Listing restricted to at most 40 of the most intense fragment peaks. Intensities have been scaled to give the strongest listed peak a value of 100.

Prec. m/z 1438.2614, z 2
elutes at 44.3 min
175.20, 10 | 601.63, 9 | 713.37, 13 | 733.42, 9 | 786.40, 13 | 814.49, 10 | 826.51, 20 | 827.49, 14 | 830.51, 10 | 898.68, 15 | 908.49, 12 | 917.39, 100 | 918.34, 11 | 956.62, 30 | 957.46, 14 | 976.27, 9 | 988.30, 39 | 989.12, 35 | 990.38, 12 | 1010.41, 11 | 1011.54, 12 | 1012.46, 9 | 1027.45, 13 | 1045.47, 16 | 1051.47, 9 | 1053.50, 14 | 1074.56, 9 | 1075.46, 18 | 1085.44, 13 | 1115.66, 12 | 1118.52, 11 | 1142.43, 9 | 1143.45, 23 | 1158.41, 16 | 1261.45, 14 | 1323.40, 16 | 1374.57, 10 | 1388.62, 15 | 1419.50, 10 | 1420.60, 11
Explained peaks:
  917.39 y8
  988.30 b9
  1075.46 y10 or b10
  1158.41 b11-H2O
  1045.47 y20(2+)
  1388.62 b13
  1261.45 y12
  786.40 b7
  918.34 y8 13C
  1374.57 y13
  175.20 y1
Top candidate: QVEMVAQSDSTVLILGETGTSKELIAR, fairly confident
Molecular formula: C122H211N33O44S | Explained intensity: 40% | Bond coverage: 7 of 26 | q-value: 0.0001

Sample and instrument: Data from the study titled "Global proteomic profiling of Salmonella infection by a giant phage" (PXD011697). Species of origin: Salmonella phage SPN3US. The sample: material: cells; medium: M9CA medium with glucose. The proteins were cleaved with trypsin. These spectra were measured on Orbitrap Fusion Lumos. Low-resolution MS/MS; allow 0.5 m/z on fragment masses.